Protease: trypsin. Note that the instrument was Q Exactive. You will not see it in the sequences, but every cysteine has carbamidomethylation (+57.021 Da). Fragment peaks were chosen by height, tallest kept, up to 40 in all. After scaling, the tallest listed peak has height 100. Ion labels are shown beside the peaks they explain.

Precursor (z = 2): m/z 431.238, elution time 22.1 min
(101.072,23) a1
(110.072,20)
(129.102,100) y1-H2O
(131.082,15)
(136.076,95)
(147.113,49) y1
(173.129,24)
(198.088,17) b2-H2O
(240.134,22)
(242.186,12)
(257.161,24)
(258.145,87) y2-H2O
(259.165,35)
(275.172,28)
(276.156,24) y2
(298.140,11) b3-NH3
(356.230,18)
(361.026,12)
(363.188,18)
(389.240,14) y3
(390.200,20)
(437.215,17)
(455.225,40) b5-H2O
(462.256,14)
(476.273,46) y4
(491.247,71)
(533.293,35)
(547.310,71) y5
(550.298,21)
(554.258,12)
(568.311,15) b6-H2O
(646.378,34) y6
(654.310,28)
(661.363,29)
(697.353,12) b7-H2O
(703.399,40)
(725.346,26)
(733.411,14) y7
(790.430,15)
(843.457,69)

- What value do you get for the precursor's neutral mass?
  The expression (m/z − 1.00728) × 2 evaluates to 860.461 Da.

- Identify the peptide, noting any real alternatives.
  #1 QSVASIEK [0.99]
Likely also present: LKNPDAYTDQK/3 at m/z 431.55, with b2 = 242.186 | y2 = 275.172 | b3 = 356.230 | y3 = 390.200 | y4 = 491.247 | y5 = 654.310 | y6 = 725.346